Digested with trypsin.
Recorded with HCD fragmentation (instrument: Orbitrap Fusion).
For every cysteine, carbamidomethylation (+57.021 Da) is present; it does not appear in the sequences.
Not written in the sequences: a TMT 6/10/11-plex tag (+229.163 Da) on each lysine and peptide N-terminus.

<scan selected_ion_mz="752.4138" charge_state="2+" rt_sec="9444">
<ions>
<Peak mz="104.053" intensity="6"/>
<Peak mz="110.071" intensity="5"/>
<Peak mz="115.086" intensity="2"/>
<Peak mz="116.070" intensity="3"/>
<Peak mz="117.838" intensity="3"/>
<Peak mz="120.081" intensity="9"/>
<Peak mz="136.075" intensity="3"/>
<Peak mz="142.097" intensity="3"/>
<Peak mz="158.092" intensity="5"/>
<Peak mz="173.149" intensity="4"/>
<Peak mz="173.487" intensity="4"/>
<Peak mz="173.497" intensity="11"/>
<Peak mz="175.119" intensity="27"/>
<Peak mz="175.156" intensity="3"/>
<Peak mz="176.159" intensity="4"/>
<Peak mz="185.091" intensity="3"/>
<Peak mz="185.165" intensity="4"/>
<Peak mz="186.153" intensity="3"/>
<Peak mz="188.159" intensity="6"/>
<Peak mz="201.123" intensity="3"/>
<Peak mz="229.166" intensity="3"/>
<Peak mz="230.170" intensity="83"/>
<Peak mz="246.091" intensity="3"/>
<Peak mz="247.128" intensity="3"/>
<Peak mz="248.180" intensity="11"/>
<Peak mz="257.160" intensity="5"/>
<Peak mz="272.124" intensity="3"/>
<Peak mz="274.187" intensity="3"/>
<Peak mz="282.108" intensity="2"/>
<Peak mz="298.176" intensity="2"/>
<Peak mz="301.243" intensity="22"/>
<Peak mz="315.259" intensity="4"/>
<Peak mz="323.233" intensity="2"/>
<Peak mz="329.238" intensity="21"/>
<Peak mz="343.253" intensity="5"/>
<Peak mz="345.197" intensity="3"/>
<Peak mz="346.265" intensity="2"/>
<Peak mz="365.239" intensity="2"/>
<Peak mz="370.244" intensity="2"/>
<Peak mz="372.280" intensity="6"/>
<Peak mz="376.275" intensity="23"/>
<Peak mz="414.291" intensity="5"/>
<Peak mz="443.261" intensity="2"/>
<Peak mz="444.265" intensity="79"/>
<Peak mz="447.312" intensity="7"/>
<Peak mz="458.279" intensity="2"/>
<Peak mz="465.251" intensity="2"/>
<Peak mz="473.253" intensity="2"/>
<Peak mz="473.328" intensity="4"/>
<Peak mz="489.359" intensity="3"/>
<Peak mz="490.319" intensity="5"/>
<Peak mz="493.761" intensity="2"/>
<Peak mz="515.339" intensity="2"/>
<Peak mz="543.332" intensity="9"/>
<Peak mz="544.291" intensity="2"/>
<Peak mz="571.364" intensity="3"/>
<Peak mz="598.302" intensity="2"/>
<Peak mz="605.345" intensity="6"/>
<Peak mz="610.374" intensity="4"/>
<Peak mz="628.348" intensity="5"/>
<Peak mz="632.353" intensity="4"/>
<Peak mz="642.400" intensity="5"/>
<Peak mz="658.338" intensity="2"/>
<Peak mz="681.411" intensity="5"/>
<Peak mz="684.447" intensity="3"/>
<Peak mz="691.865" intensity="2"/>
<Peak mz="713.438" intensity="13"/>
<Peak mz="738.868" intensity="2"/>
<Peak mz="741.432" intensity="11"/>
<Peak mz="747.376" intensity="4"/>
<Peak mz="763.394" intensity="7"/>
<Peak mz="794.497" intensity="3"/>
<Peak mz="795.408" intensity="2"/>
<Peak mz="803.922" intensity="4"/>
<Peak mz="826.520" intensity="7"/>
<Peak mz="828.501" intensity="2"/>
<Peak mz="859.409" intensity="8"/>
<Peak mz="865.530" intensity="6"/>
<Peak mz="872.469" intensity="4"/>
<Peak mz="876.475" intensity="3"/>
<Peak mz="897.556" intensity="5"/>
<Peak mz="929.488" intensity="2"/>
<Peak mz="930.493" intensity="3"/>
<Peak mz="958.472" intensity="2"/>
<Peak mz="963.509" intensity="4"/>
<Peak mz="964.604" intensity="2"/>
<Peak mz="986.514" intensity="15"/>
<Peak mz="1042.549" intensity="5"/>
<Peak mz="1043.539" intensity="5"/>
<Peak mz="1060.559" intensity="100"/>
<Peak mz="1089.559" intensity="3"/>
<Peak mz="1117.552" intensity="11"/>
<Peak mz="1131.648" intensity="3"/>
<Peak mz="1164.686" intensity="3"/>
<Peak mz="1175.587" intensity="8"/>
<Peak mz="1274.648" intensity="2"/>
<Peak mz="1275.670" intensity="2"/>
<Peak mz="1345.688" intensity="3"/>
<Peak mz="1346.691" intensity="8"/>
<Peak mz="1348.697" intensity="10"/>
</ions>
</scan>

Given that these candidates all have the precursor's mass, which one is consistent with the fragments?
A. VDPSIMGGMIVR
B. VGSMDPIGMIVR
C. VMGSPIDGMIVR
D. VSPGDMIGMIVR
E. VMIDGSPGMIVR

A. Series b and y, matched ions: 16 for A, 7 for B, 7 for C, 7 for D and 7 for E.

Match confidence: 99%
Peak identities: 175.119 y1; 274.187 y2; 632.353 y6; 763.394 y7; 876.475 y8; 963.509 y9; 1060.559 y10; 1175.587 y11; 329.238 b1; 444.265 b2; 628.348 b4; 741.432 b5; 872.469 b6; 929.488 b7; 986.514 b8; 1117.552 b9; 158.092 y1-NH3; 257.160 y2-NH3; 370.244 y3-NH3; 473.253 y9-H2O 2+; 1042.549 y10-H2O; 1043.539 y10-NH3; 301.243 a1; 713.438 a5; 1089.559 a9; 185.091 int. PS; 201.123 int. SI; 246.091 int. MGG; 298.176 int. PSI; 104.053 imm(M); 230.170 whole tag